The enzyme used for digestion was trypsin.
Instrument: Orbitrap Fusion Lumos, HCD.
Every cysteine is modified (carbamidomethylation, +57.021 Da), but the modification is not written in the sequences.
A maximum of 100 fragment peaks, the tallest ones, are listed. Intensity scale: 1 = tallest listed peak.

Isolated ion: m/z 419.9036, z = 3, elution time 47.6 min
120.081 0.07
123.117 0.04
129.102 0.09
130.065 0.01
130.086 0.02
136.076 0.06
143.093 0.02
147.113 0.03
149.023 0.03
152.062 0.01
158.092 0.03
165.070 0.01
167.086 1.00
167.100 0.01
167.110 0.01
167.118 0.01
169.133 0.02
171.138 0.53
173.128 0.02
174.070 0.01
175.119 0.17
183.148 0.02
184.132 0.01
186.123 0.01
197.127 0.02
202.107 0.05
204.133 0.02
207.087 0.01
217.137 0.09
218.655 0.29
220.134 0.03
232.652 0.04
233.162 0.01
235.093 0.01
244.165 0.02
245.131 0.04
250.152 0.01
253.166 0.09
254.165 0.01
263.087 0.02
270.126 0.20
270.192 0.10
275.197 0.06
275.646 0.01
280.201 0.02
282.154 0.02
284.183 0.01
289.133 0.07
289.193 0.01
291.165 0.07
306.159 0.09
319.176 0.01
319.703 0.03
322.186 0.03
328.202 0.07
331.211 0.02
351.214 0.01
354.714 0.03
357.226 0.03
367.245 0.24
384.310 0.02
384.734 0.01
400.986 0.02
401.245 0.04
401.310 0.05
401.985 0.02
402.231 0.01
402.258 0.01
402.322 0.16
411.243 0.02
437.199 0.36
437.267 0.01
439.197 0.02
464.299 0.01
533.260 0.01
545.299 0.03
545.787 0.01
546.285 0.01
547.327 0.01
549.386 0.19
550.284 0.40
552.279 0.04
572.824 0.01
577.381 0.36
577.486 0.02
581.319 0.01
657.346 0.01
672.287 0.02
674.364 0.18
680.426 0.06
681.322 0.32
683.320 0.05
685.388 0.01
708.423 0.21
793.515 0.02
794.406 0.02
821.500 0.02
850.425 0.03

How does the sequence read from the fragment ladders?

Taking the precursor at m/z 419.9036 with its charge of 3+, we get a neutral mass of 1256.689 Da.

y series, reading in from the C-terminus, initial value water plus a proton (19.018):
y1 175.119: +156.101 = R
y2 306.159: +131.040 = M
y3 437.199: +131.040 = M
y4 550.284: +113.085 = L/I
y5 681.322: +131.038 = M
y6 794.406: +113.084 = L/I
Remaining mass between the last y ion and MH+: 463.29 = residues not identified by this step

From the N-terminus, the b series, with one proton (1.007) as its origin:
b2 270.192: +269.185 = a gap that may be L/I + R (this step gives no order)
b3 367.245: +97.053 = P
b4 464.299: +97.054 = P
b5 577.381: +113.082 = L/I
b6 708.423: +131.042 = M
b7 821.500: +113.077 = L/I
The whole peptide (MH+ - H2O) lies 418.19 above the last b ion, matching residues not identified by this step

What the steps support is <gap 269.185>PPLMLMMR; they leave the rest open. L = Leu or Ile.

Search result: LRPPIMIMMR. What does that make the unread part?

269.185 = LR (calculated 269.185)
Total: 1256.692 Da calculated, 1256.689 Da from the precursor.

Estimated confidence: confident
Interpreted peaks:
| m/z | ion |
|---|---|
| 158.092 | y1-NH3 |
| 175.119 | y1 |
| 232.652 | b4 2+ |
| 253.166 | b2-NH3 |
| 270.192 | b2 |
| 275.646 | y4 2+ |
| 289.133 | y2-NH3 |
| 289.193 | b5 2+ |
| 306.159 | y2 |
| 351.214 | int. RPP |
| 354.714 | b6 2+ |
| 367.245 | b3 |
| 437.199 | y3 |
| 464.299 | b4 |
| 533.260 | y4-NH3 |
| 549.386 | a5 |
| 550.284 | y4 |
| 577.381 | b5 |
| 680.426 | a6 |
| 681.322 | y5 |
| 708.423 | b6 |
| 793.515 | a7 |
| 794.406 | y6 |
| 821.500 | b7 |